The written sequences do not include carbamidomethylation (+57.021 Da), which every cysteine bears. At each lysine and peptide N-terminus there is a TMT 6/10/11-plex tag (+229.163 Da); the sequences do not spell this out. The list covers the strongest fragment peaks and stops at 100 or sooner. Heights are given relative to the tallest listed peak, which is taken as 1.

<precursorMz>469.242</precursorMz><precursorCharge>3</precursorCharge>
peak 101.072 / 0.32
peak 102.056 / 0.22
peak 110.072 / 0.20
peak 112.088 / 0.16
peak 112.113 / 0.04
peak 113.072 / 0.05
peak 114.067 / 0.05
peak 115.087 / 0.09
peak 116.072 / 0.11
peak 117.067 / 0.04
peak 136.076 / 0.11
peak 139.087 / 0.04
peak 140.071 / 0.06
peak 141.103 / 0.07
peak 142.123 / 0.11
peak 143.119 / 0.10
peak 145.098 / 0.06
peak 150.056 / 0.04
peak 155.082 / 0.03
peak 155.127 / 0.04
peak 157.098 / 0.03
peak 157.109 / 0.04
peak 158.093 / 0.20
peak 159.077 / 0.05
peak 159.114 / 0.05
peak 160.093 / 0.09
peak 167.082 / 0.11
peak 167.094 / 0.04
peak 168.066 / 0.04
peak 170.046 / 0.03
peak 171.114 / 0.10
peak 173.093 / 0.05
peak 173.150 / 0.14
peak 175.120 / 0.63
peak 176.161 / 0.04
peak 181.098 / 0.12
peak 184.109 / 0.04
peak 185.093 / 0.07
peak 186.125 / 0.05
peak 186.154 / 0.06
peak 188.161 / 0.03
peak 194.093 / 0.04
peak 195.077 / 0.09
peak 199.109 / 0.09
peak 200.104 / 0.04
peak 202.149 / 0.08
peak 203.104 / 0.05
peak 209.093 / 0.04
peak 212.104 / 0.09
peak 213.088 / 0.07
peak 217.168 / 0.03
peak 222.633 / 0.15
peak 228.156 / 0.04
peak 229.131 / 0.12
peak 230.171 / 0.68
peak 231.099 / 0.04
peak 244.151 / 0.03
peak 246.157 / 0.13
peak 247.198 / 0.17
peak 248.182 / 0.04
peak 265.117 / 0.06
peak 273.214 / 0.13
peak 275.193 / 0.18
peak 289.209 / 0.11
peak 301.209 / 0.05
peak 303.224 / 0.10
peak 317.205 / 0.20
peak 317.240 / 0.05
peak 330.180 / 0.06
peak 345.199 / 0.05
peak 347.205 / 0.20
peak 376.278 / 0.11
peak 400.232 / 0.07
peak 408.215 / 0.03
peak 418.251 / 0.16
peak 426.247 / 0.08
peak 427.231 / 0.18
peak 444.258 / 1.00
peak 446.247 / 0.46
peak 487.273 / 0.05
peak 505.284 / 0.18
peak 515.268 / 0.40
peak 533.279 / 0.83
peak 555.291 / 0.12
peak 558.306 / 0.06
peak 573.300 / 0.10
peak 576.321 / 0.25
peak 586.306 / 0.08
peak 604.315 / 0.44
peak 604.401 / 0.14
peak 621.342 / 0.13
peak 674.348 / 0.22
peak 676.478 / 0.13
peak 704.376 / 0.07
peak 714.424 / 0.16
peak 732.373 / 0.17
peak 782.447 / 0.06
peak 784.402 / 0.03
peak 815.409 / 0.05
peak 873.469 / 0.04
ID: SESAQTEPTAR
Confidence: 99%
PTMs: only the fixed ones
Formula: C54[13C]4H97N16[15N]O23
Theoretical neutral mass: 1404.7048 Da
Explained intensity: 67%
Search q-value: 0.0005
Taxon: Cupriavidus necator
Measured neutral mass: 1404.704 Da
Order not shown by the fragments: none
Identified fragments: 175.12 is y1, 246.16 is y2, 347.21 is y3, 444.26 is y4, 222.63 is y4++, 573.30 is y5, 674.35 is y6, 317.21 is b1, 446.25 is b2, 533.28 is b3, 604.32 is b4, 732.37 is b5, 157.11 is y1-H2O, 158.09 is y1-NH3, 229.13 is y2-NH3, 330.18 is y3-NH3, 426.25 is y4-H2O, 427.23 is y4-NH3, 555.29 is y5-H2O, 784.40 is y7-H2O, 515.27 is b3-H2O, 586.31 is b4-H2O, 815.41 is b6-H2O, 289.21 is a1, 418.25 is a2, 505.28 is a3, 576.32 is a4, 704.38 is a5, 145.10 is int(TA-CO), 155.08 is int(TA-H2O), 159.08 is int(SA), 171.11 is int(PT-CO), 173.09 is int(TA), 181.10 is int(PT-H2O), 199.11 is int(PT), 200.10 is int(AQ), 203.10 is int(TE-CO), 213.09 is int(TE-H2O), 231.10 is int(TE), 101.07 is Imm-Q, 102.06 is Imm-E, 112.09 is Imm-R-NH3, 230.17 is whole tag

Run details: The origin of the sample is Cupriavidus necator H16. The study examines how Cupriavidus necator H16 responds to nitrogen limitation, which induces PHA bioplastic production. Cells were grown 48 h in minimal gluconate medium with full or limited ammonium. They were compared by expression proteomics and by TMT-labelled thermal proteome profiling of intact cells across a heat gradient. The sample: strain: H16; material: cells. Proteins were cut into peptides with trypsin. Recorded on Q Exactive. Processing: isotope clusters collapsed and converted to charge 1; other peaks left as measured.